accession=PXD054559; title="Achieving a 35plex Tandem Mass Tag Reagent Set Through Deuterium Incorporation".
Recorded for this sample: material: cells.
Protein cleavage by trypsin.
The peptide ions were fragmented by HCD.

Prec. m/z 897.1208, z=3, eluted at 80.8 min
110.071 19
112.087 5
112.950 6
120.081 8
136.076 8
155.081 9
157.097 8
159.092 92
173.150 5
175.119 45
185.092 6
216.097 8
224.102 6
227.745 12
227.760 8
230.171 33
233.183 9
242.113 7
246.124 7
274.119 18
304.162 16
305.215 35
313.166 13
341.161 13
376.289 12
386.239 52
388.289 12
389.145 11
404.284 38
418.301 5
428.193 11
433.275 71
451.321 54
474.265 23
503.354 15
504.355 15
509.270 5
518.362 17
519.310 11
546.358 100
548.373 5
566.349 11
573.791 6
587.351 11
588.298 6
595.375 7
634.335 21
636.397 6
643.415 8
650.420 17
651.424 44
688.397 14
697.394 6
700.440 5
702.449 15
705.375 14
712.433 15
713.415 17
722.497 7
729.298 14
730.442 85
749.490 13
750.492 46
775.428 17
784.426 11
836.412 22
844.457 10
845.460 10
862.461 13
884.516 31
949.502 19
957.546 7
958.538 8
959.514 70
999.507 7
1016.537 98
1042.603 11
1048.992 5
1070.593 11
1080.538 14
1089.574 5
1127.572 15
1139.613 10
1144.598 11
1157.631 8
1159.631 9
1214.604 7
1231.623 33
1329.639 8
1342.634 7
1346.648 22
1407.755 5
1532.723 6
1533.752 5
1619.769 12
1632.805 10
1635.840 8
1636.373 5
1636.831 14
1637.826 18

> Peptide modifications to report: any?
Yes, modified as follows: a TMTpro tag on the N-terminus.

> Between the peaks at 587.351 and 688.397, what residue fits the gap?
Spacing 101.046 -> threonine (T), residue mass 101.048.

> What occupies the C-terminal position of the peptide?
Arginine, symbol R.

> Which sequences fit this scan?
(tmtpro)-QLPSPGWSWDSQGPSSTLGLER (near certain, 99%)

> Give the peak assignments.
112.087 → imm R-NH3
155.081 → internal PG
157.097 → internal PS-CO
159.092 → imm W
175.119 → y1
185.092 → internal PS
216.097 → internal SQ
224.102 → internal SPG-H2O
242.113 → internal SPG
246.124 → internal WS-CO
274.119 → internal WS
304.162 → y2
305.215 → tag ion
341.161 → internal PGW
389.145 → internal SWD
428.193 → internal SPGW
433.275 → b1
474.265 → y4
518.362 → a2
546.358 → b2
587.351 → y5
643.415 → b3
688.397 → y6
702.449 → a4
712.433 → b4-H2O
713.415 → b4-NH3
729.298 → internal PGWSWD
730.442 → b4
775.428 → y7
844.457 → y8-H2O
845.460 → y8-H2O+i
862.461 → y8
884.516 → b6
959.514 → y9
999.507 → y10-NH3
1016.537 → y10
1042.603 → a7
1070.593 → b7
1127.572 → y11-NH3
1139.613 → b8-H2O
1144.598 → y11
1157.631 → b8
1214.604 → y12-NH3
1231.623 → y12
1329.639 → y13-NH3
1346.648 → y13
1532.723 → y14
1619.769 → y15